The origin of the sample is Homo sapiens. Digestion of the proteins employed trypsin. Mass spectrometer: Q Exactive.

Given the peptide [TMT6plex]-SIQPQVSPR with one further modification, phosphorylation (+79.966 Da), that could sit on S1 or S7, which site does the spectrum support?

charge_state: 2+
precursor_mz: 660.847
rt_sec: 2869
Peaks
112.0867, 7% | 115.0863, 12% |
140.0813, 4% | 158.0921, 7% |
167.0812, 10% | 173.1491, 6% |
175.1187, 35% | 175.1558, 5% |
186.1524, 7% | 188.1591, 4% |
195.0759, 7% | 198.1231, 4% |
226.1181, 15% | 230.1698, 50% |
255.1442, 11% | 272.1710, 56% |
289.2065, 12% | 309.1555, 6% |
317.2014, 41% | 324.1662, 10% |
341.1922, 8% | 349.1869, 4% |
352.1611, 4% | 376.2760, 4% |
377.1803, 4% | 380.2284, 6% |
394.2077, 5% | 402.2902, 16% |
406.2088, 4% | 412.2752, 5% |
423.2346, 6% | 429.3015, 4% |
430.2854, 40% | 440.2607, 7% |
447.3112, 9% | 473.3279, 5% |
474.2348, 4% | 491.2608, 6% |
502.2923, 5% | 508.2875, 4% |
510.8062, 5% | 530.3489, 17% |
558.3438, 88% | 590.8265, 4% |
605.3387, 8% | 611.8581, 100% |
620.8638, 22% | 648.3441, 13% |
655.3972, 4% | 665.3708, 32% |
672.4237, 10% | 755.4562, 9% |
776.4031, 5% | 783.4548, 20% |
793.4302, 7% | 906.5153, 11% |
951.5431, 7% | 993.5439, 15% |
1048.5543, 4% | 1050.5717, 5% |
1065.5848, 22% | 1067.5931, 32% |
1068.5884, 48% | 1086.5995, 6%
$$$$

Result: site S7, [TMT6plex]-SIQPQVS[Phospho]PR. The modification must be on S7, not on S1, to fit b1+ at 317.2014, b2+ at 430.2854 and b3+ at 558.3438.

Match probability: 99%
Ions assigned: prec-H3PO4++ 611.8581 | b3+ 558.3438 | y2+ 272.1710 | cleaved tag 230.1698 | b1+ 317.2014 | b2+ 430.2854 | y1+ 175.1187 | y6-H3PO4+ 665.3708 | b5+ 783.4548 | a3+ 530.3489 | a2+ 402.2902 | internal-QP 226.1181 | a1+ 289.2065 | y2-NH3+ 255.1442 | y8-H3PO4+ 906.5153 | a5+ 755.4562 | y3-H3PO4+ 341.1922 | y7-H3PO4+ 793.4302 | imm. R-NH3 112.0867 | y1-NH3+ 158.0921 | b7-H3PO4+ 951.5431 | y4-H3PO4+ 440.2607 | b2-H2O+ 412.2752 | internal-QP-CO 198.1231 | b4+ 655.3972